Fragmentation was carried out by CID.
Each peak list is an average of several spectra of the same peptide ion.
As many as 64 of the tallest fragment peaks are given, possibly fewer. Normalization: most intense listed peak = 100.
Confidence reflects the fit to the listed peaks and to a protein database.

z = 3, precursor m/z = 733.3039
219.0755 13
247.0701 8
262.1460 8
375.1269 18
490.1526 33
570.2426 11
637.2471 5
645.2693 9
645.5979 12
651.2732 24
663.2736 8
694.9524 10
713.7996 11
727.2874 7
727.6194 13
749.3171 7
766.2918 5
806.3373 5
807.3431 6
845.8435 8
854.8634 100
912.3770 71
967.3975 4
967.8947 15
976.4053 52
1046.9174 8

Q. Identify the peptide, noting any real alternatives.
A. DMQDPNATTSENKEEMDSR
Match probability: 99%
Next best: none in contention

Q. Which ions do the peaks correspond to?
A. a2 at 219.08, b2 at 247.07, y2 at 262.15, b3 at 375.13, b4 at 490.15, y5 at 637.25, y17(3+) at 651.27, y11(2+) at 663.27, y18(3+) at 694.95, y12(2+) at 713.80, precursor-H2O(3+) at 727.29, precursor-NH3(3+) at 727.62, y13(2+) at 749.32, y6 at 766.29, y14(2+) at 806.34, b15(2+) at 845.84, y15(2+) at 854.86, y16(2+) at 912.38, y17-H2O(2+) at 967.40, y17-NH3(2+) at 967.89, y17(2+) at 976.41